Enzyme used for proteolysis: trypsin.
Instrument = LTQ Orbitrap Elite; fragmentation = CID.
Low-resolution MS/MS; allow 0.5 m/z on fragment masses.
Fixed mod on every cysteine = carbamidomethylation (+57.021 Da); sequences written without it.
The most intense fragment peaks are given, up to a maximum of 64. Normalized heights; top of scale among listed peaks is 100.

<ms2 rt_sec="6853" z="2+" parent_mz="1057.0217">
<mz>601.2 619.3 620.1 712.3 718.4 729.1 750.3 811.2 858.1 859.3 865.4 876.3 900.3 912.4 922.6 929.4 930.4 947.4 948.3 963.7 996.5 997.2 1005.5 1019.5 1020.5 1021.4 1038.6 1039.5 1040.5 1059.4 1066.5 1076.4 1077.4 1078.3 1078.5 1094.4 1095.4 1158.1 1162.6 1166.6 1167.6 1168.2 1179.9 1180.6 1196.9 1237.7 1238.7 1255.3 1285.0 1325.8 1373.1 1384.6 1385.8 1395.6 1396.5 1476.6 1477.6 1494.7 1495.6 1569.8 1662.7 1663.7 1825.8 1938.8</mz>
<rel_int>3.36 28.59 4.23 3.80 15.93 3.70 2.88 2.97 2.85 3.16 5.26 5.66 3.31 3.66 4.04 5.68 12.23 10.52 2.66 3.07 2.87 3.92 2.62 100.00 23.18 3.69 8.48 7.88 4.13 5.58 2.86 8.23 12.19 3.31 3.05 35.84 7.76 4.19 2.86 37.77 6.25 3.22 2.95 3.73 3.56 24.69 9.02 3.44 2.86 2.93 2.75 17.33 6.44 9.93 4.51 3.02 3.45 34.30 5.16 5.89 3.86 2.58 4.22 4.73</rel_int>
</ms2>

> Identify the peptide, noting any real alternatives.
DEGLENAFAFPGFVPAYIR - 99%

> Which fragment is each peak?
601.2 y5-H2O+; 619.3 y5+; 620.1 y5+ 13C; 712.3 b7-NH3+; 718.4 y6+; 729.1 b7+; 859.3 b8-NH3+; 865.4 y7+; 876.3 b8+; 922.6 y8+; 929.4 b9-H2O+; 930.4 b9-NH3+; 947.4 b9+; 948.3 b9+ 13C; 1019.5 y9+; 1020.5 y9+ 13C; 1066.5 a10+; 1076.4 b10-H2O+; 1077.4 b10-NH3+; 1078.3 b10-NH3+ 13C; 1094.4 b10+; 1095.4 b10+ 13C; 1166.6 y10+; 1167.6 y10+ 13C; 1237.7 y11+; 1238.7 y11+ 13C; 1384.6 y12+; 1385.8 y12+ 13C; 1395.6 b13+; 1396.5 b13+ 13C; 1476.6 b14-H2O+; 1477.6 b14-NH3+; 1494.7 b14+; 1495.6 b14+ 13C; 1569.8 y14+; 1662.7 b16+; 1663.7 b16+ 13C; 1825.8 b17+; 1938.8 b18+

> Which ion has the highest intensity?
Peak at m/z 1019.5, assigned y9+: the last 9 residues (PGFVPAYIR), charge 1+.

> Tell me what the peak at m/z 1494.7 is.
m/z 1494.7: b14+, the first 14 residues (DEGLENAFAFPGFV), charge 1+.